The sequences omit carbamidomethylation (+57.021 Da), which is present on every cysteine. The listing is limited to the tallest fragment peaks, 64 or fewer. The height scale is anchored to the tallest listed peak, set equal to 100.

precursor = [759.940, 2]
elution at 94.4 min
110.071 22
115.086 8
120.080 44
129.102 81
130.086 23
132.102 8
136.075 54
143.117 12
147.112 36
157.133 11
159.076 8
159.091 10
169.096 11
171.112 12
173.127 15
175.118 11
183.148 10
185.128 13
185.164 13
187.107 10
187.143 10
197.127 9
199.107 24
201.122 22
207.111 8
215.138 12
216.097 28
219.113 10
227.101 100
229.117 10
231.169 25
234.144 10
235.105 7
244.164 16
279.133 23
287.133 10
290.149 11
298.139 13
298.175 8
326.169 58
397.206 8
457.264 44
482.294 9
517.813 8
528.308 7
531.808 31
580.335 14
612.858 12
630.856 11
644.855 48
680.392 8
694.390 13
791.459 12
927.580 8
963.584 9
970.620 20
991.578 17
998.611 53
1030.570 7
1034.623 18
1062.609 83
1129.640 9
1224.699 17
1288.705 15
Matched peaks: {"132.102": "y1 +I", "231.169": "y2 +V", "457.264": "y4 +PE", "791.459": "b6", "991.578": "b8 +SL", "1062.609": "b9 +A", "531.808": "b9²⁺", "580.335": "b10²⁺ +P", "1288.705": "b11 +E", "644.855": "b11²⁺", "694.390": "b12²⁺ +V", "927.580": "b8-CH4SO", "998.611": "b9-CH4SO", "1224.699": "b11-CH4SO", "963.584": "a8", "298.139": "int APE", "326.169": "int PEV", "397.206": "int APEV", "120.080": "immonium F"}
Proposed peptides:
1) KFM[Oxidation]RIVSLAPEVI | confident
Formula: C70H119N17O18S
Monoisotopic mass: 1517.8640 Da
Explained intensity: 40%
Bonds covered: 6 of 12
Neutral mass: 1517.865 Da
Order not fixed by the main ion series: K1-V6, S7-L8

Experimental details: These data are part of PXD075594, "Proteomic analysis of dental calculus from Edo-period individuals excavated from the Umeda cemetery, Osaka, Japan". Sample details: organism: Homo sapiens; material: dental calculus (archaeological). The digestion used trypsin. Acquired on Q Exactive Plus with HCD.